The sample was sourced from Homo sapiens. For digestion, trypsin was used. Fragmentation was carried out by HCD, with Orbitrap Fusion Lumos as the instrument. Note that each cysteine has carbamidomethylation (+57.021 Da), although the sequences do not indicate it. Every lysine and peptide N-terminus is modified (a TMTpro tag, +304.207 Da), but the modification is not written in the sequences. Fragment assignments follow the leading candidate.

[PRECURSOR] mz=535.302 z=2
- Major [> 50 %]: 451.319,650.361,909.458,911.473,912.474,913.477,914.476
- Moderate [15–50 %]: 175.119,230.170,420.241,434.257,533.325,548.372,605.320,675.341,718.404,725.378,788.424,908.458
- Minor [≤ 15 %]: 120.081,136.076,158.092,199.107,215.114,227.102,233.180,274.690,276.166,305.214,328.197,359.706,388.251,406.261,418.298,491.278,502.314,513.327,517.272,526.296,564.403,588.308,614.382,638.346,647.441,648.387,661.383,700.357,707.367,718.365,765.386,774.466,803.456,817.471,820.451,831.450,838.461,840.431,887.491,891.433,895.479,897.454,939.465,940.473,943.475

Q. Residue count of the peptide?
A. Number of residues: 7.

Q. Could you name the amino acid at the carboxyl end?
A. Arginine, written R.

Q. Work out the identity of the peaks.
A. 650.361 (y6), 725.378 (b4), 420.241 (b1), 175.119 (y1), 638.346 (b3), 707.367 (b4-H2O), 895.479 (b6), 215.114 (y2-NH3), 838.461 (b5), 305.214 (whole tag), 526.296 (parent-H2O²⁺), 158.092 (y1-NH3), 491.278 (b2), 820.451 (b5-H2O), 120.081 (F immonium), 328.197 (y3-NH3)

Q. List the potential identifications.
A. DAFSLGR
Probability correct: 99%

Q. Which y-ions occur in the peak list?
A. y1 and y6.

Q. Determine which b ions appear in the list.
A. b1, b2, b3, b4, b5 and b6.

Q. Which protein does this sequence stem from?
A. Bridge-like lipid transfer protein family member 3A (BLTP3A, Q6BDS2), residues 1049 to 1055.

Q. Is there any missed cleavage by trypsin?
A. Zero.